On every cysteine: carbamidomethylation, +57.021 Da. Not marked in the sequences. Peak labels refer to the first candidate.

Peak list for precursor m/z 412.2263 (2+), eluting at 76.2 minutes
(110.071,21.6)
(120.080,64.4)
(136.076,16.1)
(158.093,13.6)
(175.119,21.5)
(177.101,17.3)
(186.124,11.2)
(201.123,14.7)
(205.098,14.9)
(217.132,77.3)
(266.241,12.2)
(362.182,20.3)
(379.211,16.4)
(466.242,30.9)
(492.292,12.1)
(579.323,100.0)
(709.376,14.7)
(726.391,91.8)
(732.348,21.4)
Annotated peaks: {"y1 +R": 175.12, "y3 +GF": 379.21, "y4 +L": 492.29, "y5 +S": 579.32, "y6 +F": 726.39, "y1-NH3": 158.09, "y3-NH3": 362.18, "a2": 217.13, "GF-CO internal": 177.10, "SL internal": 201.12, "GF internal": 205.10, "imm. F": 120.08}
Interpretation: PFSLGFR (prob. 99%)
PTMs: none; Theoretical neutral mass: 822.4388 Da; Share of listed intensity explained: 78%; Backbone bonds with an ion: 5 of 6; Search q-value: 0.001; Protein's organism: Cupriavidus metallidurans; Measured neutral mass: 822.438 Da; Stretches of unproven order: G5-F6

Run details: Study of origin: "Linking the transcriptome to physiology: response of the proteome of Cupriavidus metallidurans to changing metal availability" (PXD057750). Organism(s): Cupriavidus metallidurans CH34. Recorded for this sample: medium: Tris-buffered mineral salt medium with sodium gluconate. The digesting enzyme was trypsin. Mass spectrometer: Orbitrap Exploris 480. Fragmentation method: HCD.